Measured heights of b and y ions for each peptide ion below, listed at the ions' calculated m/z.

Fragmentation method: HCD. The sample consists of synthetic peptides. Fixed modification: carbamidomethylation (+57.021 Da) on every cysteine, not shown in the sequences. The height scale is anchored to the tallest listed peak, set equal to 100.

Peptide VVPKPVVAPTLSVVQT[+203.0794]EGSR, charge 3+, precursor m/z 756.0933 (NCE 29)
790.519; 100 "b8" / 979.469; 100 "y7" / 521.345; 69 "b5" / 199.144; 64 "b2" / 880.401; 54 "y6" / 719.481; 49 "b7" / 175.119; 40 "y1" / 594.871; 38 "b12²⁺" / 1078.537; 22 "y8" / 738.881; 20 "y12²⁺" /
752.342; 20 "y5" / 1165.570; 18 "y9" / 620.413; 16 "b6" / 988.619; 15 "b10" / 296.197; 12 "b3" / 494.813; 12 "b10²⁺" / 319.172; 11 "y3"

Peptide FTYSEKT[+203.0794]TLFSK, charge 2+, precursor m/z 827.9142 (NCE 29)
234.145; 100 "y2" / 249.123; 77 "b2" / 381.213; 53 "y3" / 147.113; 33 "y1" / 595.345; 31 "y5" / 703.856; 29 "y10²⁺" / 1027.567; 27 "y7" / 756.356; 24 "b6" / 1243.642; 20 "y9" / 899.472; 19 "y6" /
494.297; 17 "y4" / 628.261; 15 "b5" / 499.219; 8 "b4" / 1156.610; 8 "y8" / 1406.705; 8 "y10" / 412.187; 7 "b3" / 754.380; 6 "y11²⁺"

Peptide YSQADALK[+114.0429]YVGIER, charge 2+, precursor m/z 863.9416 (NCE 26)
736.399; 100 "y6" / 474.267; 93 "y4" / 978.537; 91 "y7" / 1277.685; 65 "y10" / 1091.621; 55 "y8" / 1162.658; 51 "y9" / 1348.722; 48 "y11" / 573.336; 41 "y5" / 991.484; 39 "b8" / 738.894; 33 "y12²⁺" /
782.410; 31 "y13²⁺" / 1253.616; 30 "b10" / 304.162; 25 "y2" / 565.225; 23 "b5" / 749.346; 23 "b7" / 450.198; 20 "b4" / 379.161; 19 "b3" / 636.262; 19 "b6" / 1154.548; 17 "b9" / 175.119; 14 "y1" /
674.865; 11 "y11²⁺" / 417.246; 9 "y3" / 1423.722; 8 "b12" / 1310.638; 7 "b11" / 251.103; 5 "b2" / 1476.781; 5 "y12" / 1552.764; 5 "b13" / 581.833; 4 "y9²⁺" / 639.346; 3 "y10²⁺"

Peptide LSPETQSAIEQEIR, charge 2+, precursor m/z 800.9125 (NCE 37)
945.500; 100 "y8" / 1174.606; 76 "y10" / 858.468; 49 "y7" / 674.347; 45 "y5" / 787.431; 43 "y6" / 1073.559; 42 "y9" / 288.203; 40 "y2" / 545.304; 34 "y4" / 175.119; 26 "y1" / 1303.649; 24 "y11" /
1056.521; 17 "b10" / 1400.702; 13 "y12" / 417.246; 9 "y3" / 700.854; 7 "y12²⁺" / 201.123; 6 "b2" / 656.325; 6 "b6" / 927.478; 6 "b9" / 427.219; 1 "b4"

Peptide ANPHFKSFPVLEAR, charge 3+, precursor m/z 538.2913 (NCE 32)
488.283; 100 "y4" / 684.404; 93 "y6" / 342.706; 67 "y6²⁺" / 587.351; 48 "y5" / 246.156; 39 "y2" / 186.087; 27 "b2" / 714.393; 25 "y12²⁺" / 375.199; 23 "y3" / 665.867; 21 "y11²⁺" / 918.504; 17 "y8" /
1193.668; 12 "y10" / 597.338; 11 "y10²⁺" / 567.267; 10 "b5" / 1046.599; 10 "y9" / 175.119; 9 "y1" / 420.199; 8 "b4" / 831.472; 7 "y7" / 695.362; 5 "b6" / 929.463; 5 "b8" / 416.240; 4 "y7²⁺" /
465.235; 3 "b8²⁺" / 782.394; 3 "b7" / 244.645; 2 "y4²⁺" / 294.179; 2 "y5²⁺" / 513.761; 2 "b9²⁺" / 523.803; 2 "y9²⁺" / 563.296; 2 "b10²⁺"

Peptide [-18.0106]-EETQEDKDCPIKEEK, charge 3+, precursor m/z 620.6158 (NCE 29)
452.234; 100 "y7²⁺" / 695.830; 90 "y11²⁺" / 631.308; 75 "y10²⁺" / 743.430; 68 "y6" / 276.155; 65 "y2" / 957.380; 58 "b8" / 372.219; 50 "y6²⁺" / 533.293; 43 "y4" / 792.846; 40 "b13²⁺" / 573.795; 36 "y9²⁺" /
342.130; 35 "b3" / 147.113; 33 "y1" / 241.082; 28 "b2" / 470.188; 28 "b4" / 810.383; 24 "y13²⁺" / 759.859; 23 "y12²⁺" / 1117.410; 20 "b9" / 857.367; 19 "b14²⁺" / 405.198; 18 "y3" / 599.231; 17 "b5" /
646.377; 17 "y5" / 509.747; 10 "y8²⁺" / 903.460; 9 "y7" / 479.193; 8 "b8²⁺" / 1018.487; 7 "y8" / 1327.547; 6 "b11" / 267.150; 3 "y4²⁺" / 714.258; 3 "b6"

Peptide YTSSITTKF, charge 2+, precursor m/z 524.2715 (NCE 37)
294.181; 100 "y2" / 783.425; 85 "y7" / 496.277; 66 "y4" / 265.118; 62 "b2" / 395.229; 51 "y3" / 166.086; 49 "y1" / 884.472; 45 "y8" / 696.393; 24 "y6" / 609.361; 16 "y5"

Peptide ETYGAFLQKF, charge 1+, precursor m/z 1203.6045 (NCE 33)
294.181; 100 "y2" / 522.219; 96 "b5" / 669.288; 73 "b6" / 535.324; 64 "y4" / 682.392; 58 "y5" / 422.240; 45 "y3" / 782.372; 29 "b7" / 810.451; 24 "y7" / 451.182; 22 "b4" / 973.514; 22 "y8" /
753.429; 16 "y6" / 910.430; 15 "b8" / 1038.526; 13 "b9" / 394.161; 9 "b3"